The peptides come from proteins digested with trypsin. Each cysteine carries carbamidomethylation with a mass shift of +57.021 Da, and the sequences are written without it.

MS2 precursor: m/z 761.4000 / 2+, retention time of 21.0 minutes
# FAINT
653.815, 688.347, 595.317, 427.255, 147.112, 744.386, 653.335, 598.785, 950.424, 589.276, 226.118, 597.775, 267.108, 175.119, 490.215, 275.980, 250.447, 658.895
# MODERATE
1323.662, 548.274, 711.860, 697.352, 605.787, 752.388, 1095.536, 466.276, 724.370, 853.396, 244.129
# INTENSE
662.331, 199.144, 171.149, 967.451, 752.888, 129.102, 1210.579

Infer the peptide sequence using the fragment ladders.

A neutral mass of 1520.785 Da follows from the precursor at m/z 761.4000 with charge 2+.

Reading the y ions from the C-terminus, with water plus a proton (19.018) as the start:
y1 147.112: +128.094 = K
y3 466.276: +319.164 = a gap that could be R + Y
y4 595.317: +129.041 = E
y5 724.370: +129.053 = E
y6 853.396: +129.026 = E
y7 967.451: +114.055 = N
y8 1095.536: +128.085 = K
y9 1210.579: +115.043 = D
y10 1323.662: +113.083 = L/I
Delta (MH+ - last y): 198.13 = maybe V + V

b series, reading in from the N-terminus, initial value a proton (1.007):
b2 199.144: +198.137 = maybe V + V
b4 427.255: +228.111 = a gap that could be D + L/I, or E + V, or M + P

Sequence with mass gaps: (198.137 Da)LDKNEEE(319.164 Da)K. I and L are not distinguished.

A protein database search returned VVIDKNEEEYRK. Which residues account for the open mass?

VV weighs 198.137, for the gap of 198.137.
YR weighs 319.164, for the gap of 319.164.
Whole peptide: calculated 1520.783 Da, measured 1520.785.

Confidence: 0.99
Fragment matches: [(147.112, "y1"), (466.276, "y3"), (595.317, "y4"), (724.370, "y5"), (853.396, "y6"), (967.451, "y7"), (1095.536, "y8"), (548.274, "y8²⁺"), (1210.579, "y9"), (605.787, "y9²⁺"), (1323.662, "y10"), (662.331, "y10²⁺"), (711.860, "y11²⁺"), (199.144, "b2"), (427.255, "b4"), (688.347, "b11²⁺"), (129.102, "y1-H2O"), (950.424, "y7-NH3"), (653.335, "y10-H2O²⁺"), (653.815, "y10-NH3²⁺"), (171.149, "a2"), (752.388, "precursor-H2O²⁺"), (752.888, "precursor-NH3²⁺"), (244.129, "int DK")]